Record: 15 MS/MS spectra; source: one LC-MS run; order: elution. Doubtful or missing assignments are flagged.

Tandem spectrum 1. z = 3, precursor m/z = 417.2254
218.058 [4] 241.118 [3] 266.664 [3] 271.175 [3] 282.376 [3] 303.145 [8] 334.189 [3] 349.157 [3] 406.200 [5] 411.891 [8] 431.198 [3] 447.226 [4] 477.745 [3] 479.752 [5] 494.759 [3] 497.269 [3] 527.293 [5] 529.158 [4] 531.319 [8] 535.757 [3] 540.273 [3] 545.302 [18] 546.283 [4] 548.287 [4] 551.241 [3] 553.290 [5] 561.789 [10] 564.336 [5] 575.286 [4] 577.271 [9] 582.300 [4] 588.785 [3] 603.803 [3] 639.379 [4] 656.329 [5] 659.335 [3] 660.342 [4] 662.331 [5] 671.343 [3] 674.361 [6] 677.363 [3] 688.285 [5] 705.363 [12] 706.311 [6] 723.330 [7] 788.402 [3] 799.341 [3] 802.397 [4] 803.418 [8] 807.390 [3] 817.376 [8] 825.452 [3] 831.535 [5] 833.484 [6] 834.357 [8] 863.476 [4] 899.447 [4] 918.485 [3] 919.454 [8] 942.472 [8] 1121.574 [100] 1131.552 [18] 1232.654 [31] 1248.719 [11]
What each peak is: 545.302 -> y4, 802.397 -> y7, 479.752 -> y8^2, 1121.574 -> y9, 705.363 -> b6, 271.175 -> y2-17, 527.293 -> y4-18, 656.329 -> y5-18, 817.376 -> b7-17
Leading candidate: KYRGAEEQLR
Match confidence: fairly confident
Other candidates: none close
Share of listed intensity explained: 35%
Organism: Homo sapiens
Order taken from the database: G4-E6, E7-R10

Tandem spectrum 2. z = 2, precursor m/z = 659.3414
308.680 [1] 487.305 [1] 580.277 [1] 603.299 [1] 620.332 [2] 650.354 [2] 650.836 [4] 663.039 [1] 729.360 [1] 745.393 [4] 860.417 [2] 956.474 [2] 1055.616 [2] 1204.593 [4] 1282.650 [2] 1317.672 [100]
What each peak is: 487.305 -> y4, 745.393 -> y6, 860.417 -> y7, 1204.593 -> y11, 956.474 -> y8-17, 650.836 -> precursor-17^2, 1317.672 -> precursor
Leading candidate: LSGSLDEEVGRR
Match confidence: fairly confident
Other candidates: none close
Share of listed intensity explained: 90%
Organism: Homo sapiens
Order taken from the database: S2-L5, V9-R12

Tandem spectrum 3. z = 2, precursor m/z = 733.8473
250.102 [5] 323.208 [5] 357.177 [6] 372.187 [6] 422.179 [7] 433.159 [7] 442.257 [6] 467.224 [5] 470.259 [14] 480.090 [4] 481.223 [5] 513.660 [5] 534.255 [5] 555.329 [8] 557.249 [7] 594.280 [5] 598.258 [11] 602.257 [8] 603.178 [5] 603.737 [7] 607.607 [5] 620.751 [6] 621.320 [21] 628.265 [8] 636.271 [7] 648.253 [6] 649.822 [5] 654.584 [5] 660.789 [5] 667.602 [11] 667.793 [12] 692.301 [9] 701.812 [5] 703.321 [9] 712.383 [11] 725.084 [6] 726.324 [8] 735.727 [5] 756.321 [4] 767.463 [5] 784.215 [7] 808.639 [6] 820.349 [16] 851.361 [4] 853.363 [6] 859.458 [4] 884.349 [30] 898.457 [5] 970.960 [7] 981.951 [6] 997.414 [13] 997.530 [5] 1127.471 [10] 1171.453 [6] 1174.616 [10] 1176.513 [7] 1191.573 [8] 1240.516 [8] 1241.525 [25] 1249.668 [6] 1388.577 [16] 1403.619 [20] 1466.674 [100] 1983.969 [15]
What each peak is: 884.349 -> y8, 997.414 -> y9, 1240.516 -> y11, 620.751 -> y11^2, 470.259 -> b4, 712.383 -> b6, 820.349 -> y8-64, 1176.513 -> y11-64, 323.208 -> b3-18, 1466.674 -> precursor
Leading candidate: LINEIEEM(ox)GGM(ox)AK
Match confidence: fairly confident
Other candidates: none close
Share of listed intensity explained: 34%
Organism: Homo sapiens
Order taken from the database: N3-E4, E7-K13

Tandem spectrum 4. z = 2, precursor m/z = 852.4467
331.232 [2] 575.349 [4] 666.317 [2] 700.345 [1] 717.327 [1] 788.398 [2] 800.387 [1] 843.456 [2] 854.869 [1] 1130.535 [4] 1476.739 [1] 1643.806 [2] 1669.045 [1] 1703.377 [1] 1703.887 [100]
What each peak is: 331.232 -> y3, 575.349 -> y5, 788.398 -> y15^2, 843.456 -> precursor-18^2, 1703.887 -> precursor
Leading candidate: KSTGPTQETQAPFIAK
Match confidence: tentative
Other candidates: none close

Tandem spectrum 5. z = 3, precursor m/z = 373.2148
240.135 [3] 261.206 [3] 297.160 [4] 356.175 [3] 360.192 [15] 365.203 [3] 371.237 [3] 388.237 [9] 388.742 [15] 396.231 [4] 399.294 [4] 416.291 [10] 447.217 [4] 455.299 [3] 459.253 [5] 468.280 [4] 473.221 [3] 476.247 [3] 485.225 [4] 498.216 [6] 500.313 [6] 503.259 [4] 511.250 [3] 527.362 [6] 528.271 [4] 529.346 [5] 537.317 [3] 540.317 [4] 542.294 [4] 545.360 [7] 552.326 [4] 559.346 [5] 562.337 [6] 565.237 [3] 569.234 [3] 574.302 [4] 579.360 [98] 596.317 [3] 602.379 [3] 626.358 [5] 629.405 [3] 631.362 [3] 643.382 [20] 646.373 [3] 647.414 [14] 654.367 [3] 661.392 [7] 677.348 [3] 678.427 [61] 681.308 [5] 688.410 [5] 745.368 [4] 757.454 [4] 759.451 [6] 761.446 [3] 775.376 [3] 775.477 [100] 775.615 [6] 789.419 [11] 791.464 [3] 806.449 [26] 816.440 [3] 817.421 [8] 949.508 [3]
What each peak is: 416.291 -> y3, 579.360 -> y4, 678.427 -> y5, 775.477 -> y6, 562.337 -> y4-17, 661.392 -> y5-17, 360.192 -> int PVY
Leading candidate: ADGVPVYLKR
Match confidence: fairly confident
Other candidates: none close
Share of listed intensity explained: 50%
Organism: Homo sapiens
Order taken from the database: A1-V4, L8-R10

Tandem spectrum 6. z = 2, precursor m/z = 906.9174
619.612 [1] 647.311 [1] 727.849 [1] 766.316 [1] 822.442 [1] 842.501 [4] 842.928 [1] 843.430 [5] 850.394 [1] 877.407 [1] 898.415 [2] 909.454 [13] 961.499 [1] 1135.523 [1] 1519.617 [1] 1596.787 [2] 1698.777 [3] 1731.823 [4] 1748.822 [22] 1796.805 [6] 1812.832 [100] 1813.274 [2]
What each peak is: 647.311 -> y5, 1135.523 -> y9, 1698.777 -> y14, 727.849 -> y12-18^2, 898.415 -> precursor-17^2, 1812.832 -> precursor
Leading candidate: NPEISHM(ox)LNNPDIM(ox)R
Match confidence: tentative
Other candidates: none close

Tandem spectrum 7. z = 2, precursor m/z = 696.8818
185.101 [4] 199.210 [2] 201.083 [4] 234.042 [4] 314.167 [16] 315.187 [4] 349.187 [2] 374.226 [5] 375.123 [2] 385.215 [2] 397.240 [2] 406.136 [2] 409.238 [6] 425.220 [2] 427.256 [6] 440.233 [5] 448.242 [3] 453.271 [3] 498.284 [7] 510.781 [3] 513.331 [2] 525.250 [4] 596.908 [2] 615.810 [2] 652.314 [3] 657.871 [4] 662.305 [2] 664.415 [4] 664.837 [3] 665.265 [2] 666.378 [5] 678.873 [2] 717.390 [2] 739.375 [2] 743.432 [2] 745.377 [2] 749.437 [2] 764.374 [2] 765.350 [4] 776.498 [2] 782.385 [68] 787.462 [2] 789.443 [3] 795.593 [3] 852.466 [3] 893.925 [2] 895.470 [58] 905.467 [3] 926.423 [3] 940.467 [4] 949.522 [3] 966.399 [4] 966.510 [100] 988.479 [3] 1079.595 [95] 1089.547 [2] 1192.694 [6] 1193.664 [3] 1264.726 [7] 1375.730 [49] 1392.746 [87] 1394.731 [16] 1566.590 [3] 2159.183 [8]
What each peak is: 895.470 -> y7, 448.242 -> y7^2, 966.510 -> y8, 1079.595 -> y9, 314.167 -> b3, 427.256 -> b4, 498.284 -> b5, 409.238 -> b4-18, 1392.746 -> precursor
Leading candidate: ALELAHRELQGR
Match confidence: tentative
Other candidates: none close

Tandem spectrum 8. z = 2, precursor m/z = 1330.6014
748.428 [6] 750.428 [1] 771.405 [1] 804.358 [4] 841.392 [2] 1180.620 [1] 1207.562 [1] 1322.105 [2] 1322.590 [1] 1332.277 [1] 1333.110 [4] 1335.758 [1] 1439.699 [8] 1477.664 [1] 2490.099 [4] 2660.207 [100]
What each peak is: 804.358 -> y7, 2490.099 -> y23, 841.392 -> b8, 1322.105 -> precursor-17^2, 2660.207 -> precursor
Leading candidate: AVPETEDVQASVSDTAQQPSEEQSK
Match confidence: tentative
Other candidates: none close

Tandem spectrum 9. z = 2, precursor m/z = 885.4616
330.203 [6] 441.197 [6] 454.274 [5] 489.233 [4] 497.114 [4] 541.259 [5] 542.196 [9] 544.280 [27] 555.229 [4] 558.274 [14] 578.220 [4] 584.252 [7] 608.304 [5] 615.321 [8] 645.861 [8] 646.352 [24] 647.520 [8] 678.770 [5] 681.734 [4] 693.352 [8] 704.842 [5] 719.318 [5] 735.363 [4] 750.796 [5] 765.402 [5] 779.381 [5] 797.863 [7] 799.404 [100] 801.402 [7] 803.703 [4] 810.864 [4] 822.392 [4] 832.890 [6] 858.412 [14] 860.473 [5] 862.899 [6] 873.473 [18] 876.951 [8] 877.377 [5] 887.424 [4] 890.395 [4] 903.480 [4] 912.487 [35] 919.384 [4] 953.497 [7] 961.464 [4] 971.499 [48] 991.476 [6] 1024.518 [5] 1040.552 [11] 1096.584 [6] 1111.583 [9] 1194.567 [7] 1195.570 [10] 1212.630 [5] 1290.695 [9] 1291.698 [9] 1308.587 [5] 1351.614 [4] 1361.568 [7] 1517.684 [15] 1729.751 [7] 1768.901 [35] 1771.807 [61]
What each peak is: 544.280 -> y5, 615.321 -> y6, 799.404 -> y8, 912.487 -> y9, 1040.552 -> y10, 1111.583 -> y11, 1212.630 -> y12, 558.274 -> b5, 858.412 -> b8, 971.499 -> b9, 953.497 -> b9-18, 876.951 -> precursor-17^2
Leading candidate: VSLEETAQLPSAPQGSR
Match confidence: fairly confident
Other candidates: none close
Share of listed intensity explained: 41%
Organism: Homo sapiens
Order taken from the database: V1-E5, P10-S11, P13-R17

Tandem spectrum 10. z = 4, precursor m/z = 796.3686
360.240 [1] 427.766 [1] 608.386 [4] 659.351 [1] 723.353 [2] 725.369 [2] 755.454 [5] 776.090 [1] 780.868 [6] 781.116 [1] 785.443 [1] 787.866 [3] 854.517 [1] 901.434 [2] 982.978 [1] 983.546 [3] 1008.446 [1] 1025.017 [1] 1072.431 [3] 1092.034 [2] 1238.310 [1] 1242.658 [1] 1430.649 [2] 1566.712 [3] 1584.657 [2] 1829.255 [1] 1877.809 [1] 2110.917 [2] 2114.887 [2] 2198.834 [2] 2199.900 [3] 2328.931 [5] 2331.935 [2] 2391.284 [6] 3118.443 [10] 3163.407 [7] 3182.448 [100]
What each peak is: 360.240 -> y3, 723.353 -> y6, 1072.431 -> y9, 2199.900 -> y19, 2328.931 -> y20, 608.386 -> b5, 755.454 -> b6, 854.517 -> b7, 427.766 -> b7^2, 1242.658 -> b11, 659.351 -> y6-64, 1008.446 -> y9-64, 3182.448 -> precursor
Leading candidate: RPIIQFVESGDDKNSNYFSM(ox)DSM(ox)EGKR
Match confidence: fairly confident
Other candidates: none close
Share of listed intensity explained: 67%
Organism: Homo sapiens
Order taken from the database: R1-Q5, S9-D11, D12-F18, S19-D21, S22-E24, G25-R27

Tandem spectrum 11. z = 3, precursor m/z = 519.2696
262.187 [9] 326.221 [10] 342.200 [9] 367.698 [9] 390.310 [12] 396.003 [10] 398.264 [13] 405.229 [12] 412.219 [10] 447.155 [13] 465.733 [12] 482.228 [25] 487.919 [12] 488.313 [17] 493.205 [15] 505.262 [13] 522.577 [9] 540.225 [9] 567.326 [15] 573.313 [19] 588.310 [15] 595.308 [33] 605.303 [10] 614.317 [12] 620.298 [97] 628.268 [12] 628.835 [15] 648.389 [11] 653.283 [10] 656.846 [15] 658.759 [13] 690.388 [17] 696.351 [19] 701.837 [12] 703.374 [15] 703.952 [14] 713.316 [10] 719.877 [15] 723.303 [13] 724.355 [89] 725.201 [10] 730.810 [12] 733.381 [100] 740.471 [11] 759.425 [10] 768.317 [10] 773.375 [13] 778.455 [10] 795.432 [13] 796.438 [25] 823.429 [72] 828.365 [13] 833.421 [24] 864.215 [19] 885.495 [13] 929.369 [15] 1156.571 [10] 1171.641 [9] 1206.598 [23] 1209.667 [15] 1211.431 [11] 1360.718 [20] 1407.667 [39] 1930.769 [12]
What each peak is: 620.298 -> y5, 733.381 -> y6, 482.228 -> b4, 595.308 -> b5, 724.355 -> b6, 823.429 -> b7, 412.219 -> b7^2, 696.351 -> b12-18^2, 567.326 -> a5, 795.432 -> a7, 342.200 -> int VLE
Leading candidate: (pyro)-QRDVLEVLDDSRK
Match confidence: fairly confident
Other candidates: none close
Share of listed intensity explained: 40%
Organism: Homo sapiens
Order taken from the database: Q1-V4, D9-K13

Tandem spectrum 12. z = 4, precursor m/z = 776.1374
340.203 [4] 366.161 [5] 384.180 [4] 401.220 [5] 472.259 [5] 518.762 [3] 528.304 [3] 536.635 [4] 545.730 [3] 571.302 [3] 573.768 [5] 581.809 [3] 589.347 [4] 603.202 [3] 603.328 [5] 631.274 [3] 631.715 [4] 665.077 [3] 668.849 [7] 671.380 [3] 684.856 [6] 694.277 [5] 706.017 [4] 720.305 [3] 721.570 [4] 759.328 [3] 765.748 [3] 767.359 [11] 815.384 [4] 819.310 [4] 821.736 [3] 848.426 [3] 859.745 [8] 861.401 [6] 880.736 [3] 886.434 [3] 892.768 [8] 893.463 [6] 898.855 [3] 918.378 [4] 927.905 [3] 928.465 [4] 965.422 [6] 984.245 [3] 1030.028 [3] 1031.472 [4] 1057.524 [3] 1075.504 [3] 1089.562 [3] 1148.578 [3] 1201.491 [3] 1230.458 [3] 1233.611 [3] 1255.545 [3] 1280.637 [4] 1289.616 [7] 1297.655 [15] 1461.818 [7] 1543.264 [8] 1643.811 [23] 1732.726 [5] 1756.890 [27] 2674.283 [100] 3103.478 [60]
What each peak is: 603.328 -> y6, 1089.562 -> y11, 1297.655 -> y13, 684.856 -> y14^2, 1643.811 -> y17, 1756.890 -> y18, 1057.524 -> y21^2, 401.220 -> y3-17, 1280.637 -> y13-17
Leading candidate: VGGTNPNGGSFEEVLSSTAHASAQSLAGGSRR
Match confidence: tentative
Other candidates: none close

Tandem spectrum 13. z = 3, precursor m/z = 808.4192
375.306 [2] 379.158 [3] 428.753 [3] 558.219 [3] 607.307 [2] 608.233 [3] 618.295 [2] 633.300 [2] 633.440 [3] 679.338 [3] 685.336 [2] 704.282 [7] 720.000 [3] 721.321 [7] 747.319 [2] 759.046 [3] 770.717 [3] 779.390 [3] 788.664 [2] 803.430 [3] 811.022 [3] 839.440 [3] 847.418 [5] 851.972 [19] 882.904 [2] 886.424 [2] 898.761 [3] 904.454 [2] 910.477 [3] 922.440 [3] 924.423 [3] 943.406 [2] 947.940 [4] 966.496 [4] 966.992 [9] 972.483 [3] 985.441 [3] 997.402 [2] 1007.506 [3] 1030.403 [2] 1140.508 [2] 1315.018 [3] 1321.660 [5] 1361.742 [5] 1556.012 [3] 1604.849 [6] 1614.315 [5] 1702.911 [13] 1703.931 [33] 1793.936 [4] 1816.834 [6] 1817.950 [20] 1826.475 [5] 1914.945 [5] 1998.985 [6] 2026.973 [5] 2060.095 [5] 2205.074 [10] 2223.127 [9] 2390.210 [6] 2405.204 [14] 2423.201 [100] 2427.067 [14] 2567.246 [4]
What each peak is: 428.753 -> y7^2, 1361.742 -> y12, 803.430 -> y14^2, 1702.911 -> y15, 851.972 -> y15^2, 1817.950 -> y16, 966.496 -> y17^2, 2060.095 -> y18, 2223.127 -> y19, 770.717 -> y20^3, 721.321 -> b6, 1914.945 -> y17-17, 2205.074 -> y19-18, 704.282 -> b6-17, 379.158 -> int SYQ, 966.992 -> y17^2 isotope
Leading candidate: LSYQNDPPFGSYVVPITVRDR
Match confidence: fairly confident
Other candidates: none close
Share of listed intensity explained: 29%
Organism: Homo sapiens
Order taken from the database: P8-F9, G10-V14, P15-R21

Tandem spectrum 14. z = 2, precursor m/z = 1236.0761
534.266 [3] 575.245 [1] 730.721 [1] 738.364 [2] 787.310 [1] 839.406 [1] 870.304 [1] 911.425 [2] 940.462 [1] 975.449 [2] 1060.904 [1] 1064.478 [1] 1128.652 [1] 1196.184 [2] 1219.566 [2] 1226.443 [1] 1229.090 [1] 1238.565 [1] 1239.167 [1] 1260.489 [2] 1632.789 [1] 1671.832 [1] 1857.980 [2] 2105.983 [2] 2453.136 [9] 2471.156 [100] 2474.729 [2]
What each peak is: 534.266 -> y4, 738.364 -> y6, 839.406 -> y7, 1632.789 -> b17, 2471.156 -> precursor
Leading candidate: QGTSGGVDTSSEQIATLTGFPDFR
Match confidence: tentative
Other candidates: none close

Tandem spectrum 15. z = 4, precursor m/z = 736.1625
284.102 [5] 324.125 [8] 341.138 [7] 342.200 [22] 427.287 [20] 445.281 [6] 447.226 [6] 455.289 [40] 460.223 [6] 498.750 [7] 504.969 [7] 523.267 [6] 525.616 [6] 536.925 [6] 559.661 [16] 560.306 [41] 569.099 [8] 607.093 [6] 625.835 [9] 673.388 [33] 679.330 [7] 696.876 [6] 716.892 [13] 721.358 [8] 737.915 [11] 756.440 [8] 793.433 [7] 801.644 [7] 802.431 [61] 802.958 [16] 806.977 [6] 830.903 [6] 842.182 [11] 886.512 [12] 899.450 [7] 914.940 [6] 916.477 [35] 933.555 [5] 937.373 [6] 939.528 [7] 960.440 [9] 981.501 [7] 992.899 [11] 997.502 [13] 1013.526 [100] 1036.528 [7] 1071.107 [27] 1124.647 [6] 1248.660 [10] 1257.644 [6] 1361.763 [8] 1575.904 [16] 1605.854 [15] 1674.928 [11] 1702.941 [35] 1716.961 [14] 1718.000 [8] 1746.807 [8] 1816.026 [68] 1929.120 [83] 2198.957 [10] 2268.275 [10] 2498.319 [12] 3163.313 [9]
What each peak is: 445.281 -> y4, 560.306 -> y5, 673.388 -> y6, 802.431 -> y7, 916.477 -> y8, 1013.526 -> y9, 342.200 -> b3, 455.289 -> b4, 1702.941 -> b15, 1816.026 -> b16, 1929.120 -> b17, 899.450 -> y8-17, 498.750 -> y9-17^2, 793.433 -> b14-18^2, 447.226 -> int SM(ox)IV
Leading candidate: VLEIPYKGKDLSM(ox)IVLLPNEIDGLQK
Match confidence: fairly confident
Other candidates: none close
Share of listed intensity explained: 54%
Order taken from the database: V1-E3, P5-V15, G23-K26

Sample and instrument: The sample was prepared from Homo sapiens. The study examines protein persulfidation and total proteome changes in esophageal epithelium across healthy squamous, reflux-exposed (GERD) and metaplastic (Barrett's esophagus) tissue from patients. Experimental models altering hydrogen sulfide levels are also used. The sample: material: esophageal biopsy. Proteolysis: trypsin. Instrument: timsTOF Pro 2.